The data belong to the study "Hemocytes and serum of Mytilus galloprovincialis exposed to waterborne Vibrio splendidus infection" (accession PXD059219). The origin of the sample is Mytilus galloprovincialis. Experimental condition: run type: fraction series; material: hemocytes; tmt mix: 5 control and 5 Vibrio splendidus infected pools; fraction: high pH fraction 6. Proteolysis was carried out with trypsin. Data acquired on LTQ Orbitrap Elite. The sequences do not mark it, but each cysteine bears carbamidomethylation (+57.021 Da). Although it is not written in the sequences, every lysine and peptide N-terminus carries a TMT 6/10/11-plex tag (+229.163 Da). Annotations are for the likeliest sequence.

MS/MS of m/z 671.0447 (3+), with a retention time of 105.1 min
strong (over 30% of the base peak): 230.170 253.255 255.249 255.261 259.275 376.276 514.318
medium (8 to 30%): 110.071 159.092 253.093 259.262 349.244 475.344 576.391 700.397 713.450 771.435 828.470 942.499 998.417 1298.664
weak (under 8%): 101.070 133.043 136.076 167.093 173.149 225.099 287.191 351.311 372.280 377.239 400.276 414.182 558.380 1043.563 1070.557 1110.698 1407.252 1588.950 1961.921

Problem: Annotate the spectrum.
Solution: 376.276 y1+, 475.344 y2+, 576.391 y3+, 713.450 y4+, 287.191 b1+, 400.276 b2+, 514.318 b3+, 700.397 b4+, 771.435 b5+, 942.499 b7+, 1070.557 b8+, 1298.664 b10+, 558.380 y3-H2O+, 372.280 a2+, 101.070 immonium Q, 110.071 immonium H, 159.092 immonium W, 230.170 whole tag

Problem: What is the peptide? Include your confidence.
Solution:
1. GLNWAGNQIDHTVK | 99%

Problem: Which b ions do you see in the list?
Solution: b1, b2, b3, b4, b5, b7, b8 and b10.